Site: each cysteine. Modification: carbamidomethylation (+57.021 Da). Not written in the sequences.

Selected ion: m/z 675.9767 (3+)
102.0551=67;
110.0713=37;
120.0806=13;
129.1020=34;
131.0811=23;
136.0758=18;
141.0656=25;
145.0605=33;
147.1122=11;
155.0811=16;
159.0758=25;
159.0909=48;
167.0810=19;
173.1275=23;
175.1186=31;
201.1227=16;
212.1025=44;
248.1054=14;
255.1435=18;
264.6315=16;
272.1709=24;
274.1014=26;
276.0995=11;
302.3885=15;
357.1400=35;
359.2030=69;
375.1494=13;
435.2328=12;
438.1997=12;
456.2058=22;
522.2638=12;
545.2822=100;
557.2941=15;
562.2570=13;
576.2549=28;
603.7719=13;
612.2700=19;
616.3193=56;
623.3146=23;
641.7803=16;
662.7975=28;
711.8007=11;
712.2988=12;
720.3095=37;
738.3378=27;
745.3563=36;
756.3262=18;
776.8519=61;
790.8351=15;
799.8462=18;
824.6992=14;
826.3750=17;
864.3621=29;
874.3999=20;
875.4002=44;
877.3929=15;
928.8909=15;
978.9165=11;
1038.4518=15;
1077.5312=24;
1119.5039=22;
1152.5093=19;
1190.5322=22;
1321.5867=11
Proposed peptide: SGETVIN[Deamidated]TANYHDTSPYR (confidence 98%)
Modified residues: deamidation on N7 | Chemical formula: C86H128N24O33 | Theoretical neutral mass: 2024.9076 Da | Precursor error: +0.3 ppm | Share of listed intensity explained: 41% | Backbone bonds with an ion: 15 of 17 | Precursor neutral mass: 2024.908 Da
Fragment assignments: 175.1186 is y1 | 435.2328 is y3 | 522.2638 is y4 | 623.3146 is y5 | 738.3378 is y6 | 875.4002 is y7 | 438.1997 is y7^2 | 1038.4518 is y8 | 1152.5093 is y9 | 612.2700 is y10^2 | 662.7975 is y11^2 | 720.3095 is y12^2 | 776.8519 is y13^2 | 826.3750 is y14^2 | 145.0605 is b2 | 274.1014 is b3 | 375.1494 is b4 | 874.3999 is b9 | 711.8007 is y12-NH3^2 | 357.1400 is b4-H2O | 456.2058 is b5-H2O | 102.0551 is Imm-E | 110.0713 is Imm-H | 136.0758 is Imm-Y | 712.2988 is y12-NH3^2+i

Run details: The study's record names Mus musculus and Rattus norvegicus. Conditions of this sample: material: brain membrane fraction; treatment: none (input membranes); method: Q Exactive HF-X, HCD top25. Digestion: trypsin. The method of fragmentation was HCD.